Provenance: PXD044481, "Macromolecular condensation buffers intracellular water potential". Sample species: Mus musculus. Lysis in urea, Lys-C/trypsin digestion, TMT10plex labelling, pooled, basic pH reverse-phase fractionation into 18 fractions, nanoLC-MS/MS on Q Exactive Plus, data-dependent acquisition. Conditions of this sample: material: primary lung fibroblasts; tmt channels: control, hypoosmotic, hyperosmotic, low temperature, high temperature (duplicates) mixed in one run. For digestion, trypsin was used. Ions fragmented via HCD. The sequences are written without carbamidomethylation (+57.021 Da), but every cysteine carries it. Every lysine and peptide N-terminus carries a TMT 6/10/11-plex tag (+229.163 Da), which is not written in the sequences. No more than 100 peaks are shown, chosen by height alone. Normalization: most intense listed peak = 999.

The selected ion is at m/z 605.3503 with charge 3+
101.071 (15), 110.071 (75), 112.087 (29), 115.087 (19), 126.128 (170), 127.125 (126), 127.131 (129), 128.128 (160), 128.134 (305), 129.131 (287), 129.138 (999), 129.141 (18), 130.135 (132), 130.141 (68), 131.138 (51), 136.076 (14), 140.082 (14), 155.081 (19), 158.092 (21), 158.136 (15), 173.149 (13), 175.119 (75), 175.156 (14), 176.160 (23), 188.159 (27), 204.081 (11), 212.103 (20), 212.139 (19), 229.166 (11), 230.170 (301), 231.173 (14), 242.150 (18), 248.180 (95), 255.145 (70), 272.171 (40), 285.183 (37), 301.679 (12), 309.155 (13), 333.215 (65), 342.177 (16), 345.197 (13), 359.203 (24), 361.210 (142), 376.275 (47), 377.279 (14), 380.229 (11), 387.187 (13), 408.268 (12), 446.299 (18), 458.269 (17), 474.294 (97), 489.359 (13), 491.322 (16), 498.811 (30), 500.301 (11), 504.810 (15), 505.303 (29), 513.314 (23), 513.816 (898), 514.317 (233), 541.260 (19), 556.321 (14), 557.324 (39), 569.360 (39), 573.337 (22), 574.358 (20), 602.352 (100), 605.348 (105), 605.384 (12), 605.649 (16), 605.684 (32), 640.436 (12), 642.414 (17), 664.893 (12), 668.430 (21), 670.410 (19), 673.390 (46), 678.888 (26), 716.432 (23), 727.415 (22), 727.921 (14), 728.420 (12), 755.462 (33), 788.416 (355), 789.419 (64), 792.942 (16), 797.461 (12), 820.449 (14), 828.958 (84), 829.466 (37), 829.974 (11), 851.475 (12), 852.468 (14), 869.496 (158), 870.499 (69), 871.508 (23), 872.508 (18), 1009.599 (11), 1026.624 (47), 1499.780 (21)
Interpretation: MLQADPNKVSPR 0.99
Mods: only the fixed ones | Formula: C73[13C]8H138N20[15N]2O22S | Calculated monoisotopic mass: 1813.0286 Da | Precursor error: +0.3 ppm | Order not fixed by the main ion series: P6-N7
Matched peaks:
  129.138 tag reporter
  513.816 y7^2
  788.416 b5
  128.134 tag reporter
  230.170 intact tag
  129.131 tag reporter
  514.317 y7^2+i
  126.128 tag reporter
  128.128 tag reporter
  361.210 b1
  130.135 tag reporter
  127.131 tag reporter
  127.125 tag reporter
  605.348 prec^3
  602.352 b3
  474.294 b2
  175.119 y1
  255.145 y2-17
  130.141 tag reporter
  333.215 a1
  789.419 b5+i
  131.138 tag reporter
  1026.624 y7
  673.390 b4
  272.171 y2
  569.360 int. PNK
  755.462 int. PNKVS
  605.684 prec^3+i
  112.087 imm(R-17)
  505.303 y7-17^2
  678.888 b8^2
  359.203 y3
  727.415 y11^2
  158.092 y1-17
  668.430 int. PNKV
  212.103 int. PN
  574.358 a3
  242.150 int. LQ
  129.141 tag reporter
  446.299 a2
  458.269 y4
  342.177 y3-17
  504.810 y7-18^2
  101.071 imm(Q)
  231.173 intact tag+i
  727.921 y11^2+i
  408.268 y5^2
  728.420 y11^2+2i
  1009.599 y7-17